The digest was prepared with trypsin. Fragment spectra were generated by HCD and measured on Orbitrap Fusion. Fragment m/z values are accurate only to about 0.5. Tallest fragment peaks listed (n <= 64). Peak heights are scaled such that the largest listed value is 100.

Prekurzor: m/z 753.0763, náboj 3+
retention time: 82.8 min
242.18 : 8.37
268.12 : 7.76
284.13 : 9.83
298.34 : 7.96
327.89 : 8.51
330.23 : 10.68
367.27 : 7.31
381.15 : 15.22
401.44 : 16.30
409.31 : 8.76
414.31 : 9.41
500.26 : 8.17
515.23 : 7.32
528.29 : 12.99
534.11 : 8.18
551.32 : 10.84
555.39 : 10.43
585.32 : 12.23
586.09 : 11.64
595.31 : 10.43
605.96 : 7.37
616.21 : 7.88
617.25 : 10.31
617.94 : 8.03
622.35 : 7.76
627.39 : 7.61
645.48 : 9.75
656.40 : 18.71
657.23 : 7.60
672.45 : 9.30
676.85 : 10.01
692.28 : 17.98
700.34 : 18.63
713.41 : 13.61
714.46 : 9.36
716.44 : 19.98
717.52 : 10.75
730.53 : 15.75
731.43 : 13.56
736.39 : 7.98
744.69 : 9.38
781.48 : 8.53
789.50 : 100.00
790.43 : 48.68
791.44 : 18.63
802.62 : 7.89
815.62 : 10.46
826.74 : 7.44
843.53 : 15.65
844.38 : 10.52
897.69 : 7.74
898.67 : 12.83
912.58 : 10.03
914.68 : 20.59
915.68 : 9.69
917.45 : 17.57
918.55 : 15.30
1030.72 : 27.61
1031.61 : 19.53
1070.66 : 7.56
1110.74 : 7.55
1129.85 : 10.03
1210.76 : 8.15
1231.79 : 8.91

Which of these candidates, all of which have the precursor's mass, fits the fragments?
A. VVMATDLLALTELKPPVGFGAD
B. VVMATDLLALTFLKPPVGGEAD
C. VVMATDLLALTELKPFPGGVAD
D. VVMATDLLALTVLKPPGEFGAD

Answer: D (VVMATDLLALTVLKPPGEFGAD). Ion types: b and y; matched: 10 for A, 9 for B, 10 for C and 15 for D.

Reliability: 99%
Peak labels:
330.23 b3
401.44 b4
409.31 y4
595.31 y6
616.21 y12 2+
617.25 b6
672.45 y13 2+
692.28 y7
730.53 b7
789.50 y8
790.43 y8 13C
815.62 a8
843.53 b8
844.38 b8 13C
914.68 b9
915.68 b9 13C
917.45 y9
1030.72 y10
1031.61 y10 13C
1070.66 y21-H2O 2+
1110.74 b11-H2O
1129.85 y11